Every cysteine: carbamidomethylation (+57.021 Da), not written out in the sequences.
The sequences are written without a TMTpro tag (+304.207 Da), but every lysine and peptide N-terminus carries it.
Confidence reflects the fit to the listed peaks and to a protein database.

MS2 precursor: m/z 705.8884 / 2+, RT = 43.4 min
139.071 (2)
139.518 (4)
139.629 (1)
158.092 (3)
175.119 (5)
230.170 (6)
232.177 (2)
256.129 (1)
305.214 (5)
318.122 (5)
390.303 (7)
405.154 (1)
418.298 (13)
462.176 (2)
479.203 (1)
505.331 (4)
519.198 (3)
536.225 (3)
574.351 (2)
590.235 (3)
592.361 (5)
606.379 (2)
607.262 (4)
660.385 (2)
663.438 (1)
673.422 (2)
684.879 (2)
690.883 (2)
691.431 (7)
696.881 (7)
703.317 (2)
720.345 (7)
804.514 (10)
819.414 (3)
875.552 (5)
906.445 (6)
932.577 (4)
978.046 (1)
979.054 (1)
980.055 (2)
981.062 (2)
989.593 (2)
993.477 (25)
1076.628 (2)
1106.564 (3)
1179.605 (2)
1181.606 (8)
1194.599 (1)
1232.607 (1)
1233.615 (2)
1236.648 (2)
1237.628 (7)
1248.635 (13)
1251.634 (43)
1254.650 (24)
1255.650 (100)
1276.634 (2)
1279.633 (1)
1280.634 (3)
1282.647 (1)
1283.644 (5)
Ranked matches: {"ISSVLAGGSCR": "firm, 99%"}
Chemical formula: C52[13C]7H104N16[15N]2O19S | Theoretical neutral mass: 1409.7621 Da | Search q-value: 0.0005
What each peak is:
175.119	y1
479.203	y4
536.225	y5
607.262	y6
720.345	y7
819.414	y8
906.445	y9
993.477	y10
418.298	b1
505.331	b2
592.361	b3
691.431	b4
804.514	b5
875.552	b6
932.577	b7
989.593	b8
1076.628	b9
1236.648	b10
158.092	y1-17
318.122	y2-17
405.154	y3-17
462.176	y4-17
519.198	y5-17
590.235	y6-17
703.317	y7-17
574.351	b3-18
673.422	b4-18
390.303	a1
663.438	a4
696.881	parent-18^2
305.214	tag ion

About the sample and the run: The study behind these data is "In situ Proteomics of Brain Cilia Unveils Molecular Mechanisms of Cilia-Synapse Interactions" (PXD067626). Source species: Mus musculus. The digesting enzyme was trypsin. Precursor fragmentation: HCD.